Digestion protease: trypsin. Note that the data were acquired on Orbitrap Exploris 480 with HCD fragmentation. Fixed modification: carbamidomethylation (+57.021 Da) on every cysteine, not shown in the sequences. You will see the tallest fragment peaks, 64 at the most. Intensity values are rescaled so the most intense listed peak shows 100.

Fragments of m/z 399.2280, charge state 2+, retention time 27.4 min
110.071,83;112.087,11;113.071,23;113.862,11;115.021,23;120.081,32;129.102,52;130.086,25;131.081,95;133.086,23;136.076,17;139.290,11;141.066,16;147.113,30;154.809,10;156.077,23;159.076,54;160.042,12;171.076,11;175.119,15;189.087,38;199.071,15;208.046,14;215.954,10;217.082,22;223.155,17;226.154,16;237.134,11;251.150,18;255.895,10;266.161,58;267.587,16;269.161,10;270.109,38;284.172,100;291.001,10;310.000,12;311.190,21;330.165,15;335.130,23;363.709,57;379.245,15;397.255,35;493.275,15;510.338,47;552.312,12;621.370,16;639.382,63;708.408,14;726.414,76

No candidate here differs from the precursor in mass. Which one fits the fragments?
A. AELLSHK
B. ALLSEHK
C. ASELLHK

Pick C, ASELLHK. Number of matched b and y ions: 4 for A, 4 for B and 8 for C.

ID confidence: 99%
Interpreted peaks: 147.11 (y1) | 284.17 (y2) | 397.26 (y3) | 510.34 (y4) | 639.38 (y5) | 726.41 (y6) | 363.71 (y6 2+) | 159.08 (b2) | 129.10 (y1-H2O) | 130.09 (y1-NH3) | 266.16 (y2-H2O) | 379.25 (y3-H2O) | 621.37 (y5-H2O) | 311.19 (y5-H2O 2+) | 708.41 (y6-H2O) | 141.07 (b2-H2O) | 270.11 (b3-H2O) | 131.08 (a2) | 189.09 (internal-SE-CO) | 199.07 (internal-SE-H2O) | 217.08 (internal-SE) | 223.16 (internal-LH-CO) | 251.15 (internal-LH) | 330.17 (internal-SEL) | 493.28 (internal-ELLH) | 110.07 (H immonium)